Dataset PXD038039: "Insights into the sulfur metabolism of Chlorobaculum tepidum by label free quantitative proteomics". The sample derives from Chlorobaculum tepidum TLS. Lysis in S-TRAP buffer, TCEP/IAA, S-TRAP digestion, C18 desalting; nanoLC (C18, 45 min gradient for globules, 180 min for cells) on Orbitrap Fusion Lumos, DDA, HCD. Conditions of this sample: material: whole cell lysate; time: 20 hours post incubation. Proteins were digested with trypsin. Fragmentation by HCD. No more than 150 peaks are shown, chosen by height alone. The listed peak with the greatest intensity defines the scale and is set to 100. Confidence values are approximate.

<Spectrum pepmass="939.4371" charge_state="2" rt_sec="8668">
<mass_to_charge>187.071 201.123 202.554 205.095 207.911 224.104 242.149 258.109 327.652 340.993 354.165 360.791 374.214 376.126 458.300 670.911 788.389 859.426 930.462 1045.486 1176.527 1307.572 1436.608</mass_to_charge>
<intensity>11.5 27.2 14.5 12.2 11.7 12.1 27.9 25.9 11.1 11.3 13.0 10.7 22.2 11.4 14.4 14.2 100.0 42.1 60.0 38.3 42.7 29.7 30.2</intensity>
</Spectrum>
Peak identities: 374.214 y3, 788.389 y7, 859.426 y8, 930.462 y9, 1045.486 y10, 1176.527 y11, 1307.572 y12, 1436.608 y13, 201.123 b2, 187.071 DA internal, 242.149 LQ internal, 258.109 QE internal
Best match: SILQEMMDAAPTSEAQR
Estimated confidence: secure, 99%
Elemental formula: C76H128N22O29S2; Calculated monoisotopic mass: 1876.8659 Da; Bond coverage: 9 of 16; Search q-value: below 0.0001; From protein: ABC transporter, ATP-binding protein (CT0375, Q8KFF2); Species: Chlorobaculum tepidum